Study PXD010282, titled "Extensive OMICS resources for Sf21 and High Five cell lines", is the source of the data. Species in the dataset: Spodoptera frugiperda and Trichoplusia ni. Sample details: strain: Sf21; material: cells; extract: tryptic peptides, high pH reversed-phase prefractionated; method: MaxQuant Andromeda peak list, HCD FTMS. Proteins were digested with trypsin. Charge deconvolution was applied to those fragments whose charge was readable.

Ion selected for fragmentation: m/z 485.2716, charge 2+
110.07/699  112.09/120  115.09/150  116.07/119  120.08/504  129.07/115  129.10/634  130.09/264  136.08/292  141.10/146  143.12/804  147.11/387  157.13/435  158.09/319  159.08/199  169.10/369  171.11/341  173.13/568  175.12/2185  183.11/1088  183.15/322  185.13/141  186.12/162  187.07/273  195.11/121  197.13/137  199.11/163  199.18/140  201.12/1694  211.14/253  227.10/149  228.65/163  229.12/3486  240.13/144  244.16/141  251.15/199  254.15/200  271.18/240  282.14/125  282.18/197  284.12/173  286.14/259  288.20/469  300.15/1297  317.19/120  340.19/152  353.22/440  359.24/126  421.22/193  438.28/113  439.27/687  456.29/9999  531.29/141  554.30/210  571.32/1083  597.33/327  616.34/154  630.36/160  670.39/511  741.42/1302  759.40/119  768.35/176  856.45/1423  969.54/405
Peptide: LDAVDPALR
Conf.: 99%
Mods: none
Intensity explained: 76%
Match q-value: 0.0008
Measured neutral mass: 968.529 Da
Residues whose order the peaks leave open: none
Peak annotations:
imm(R-NH3) 112.09
internal PA-CO 141.10
internal AV-CO 143.12
internal AL-CO 157.13
y1-NH3 158.09
internal DA-CO 159.08
internal PA 169.10
internal AV 171.11
y1 175.12
internal AL 185.13
internal DA 187.07
a2 201.12
y4^2 228.65
b2 229.12
y2-NH3 271.18
b3-H2O 282.14
internal PAL 282.18
internal DPA 284.12
internal DAV 286.14
y2 288.20
b3 300.15
y3 359.24
y4-H2O 438.28
y4-NH3 439.27
y4 456.29
y5-NH3 554.30
y5 571.32
y6 670.39
y7 741.42
y8 856.45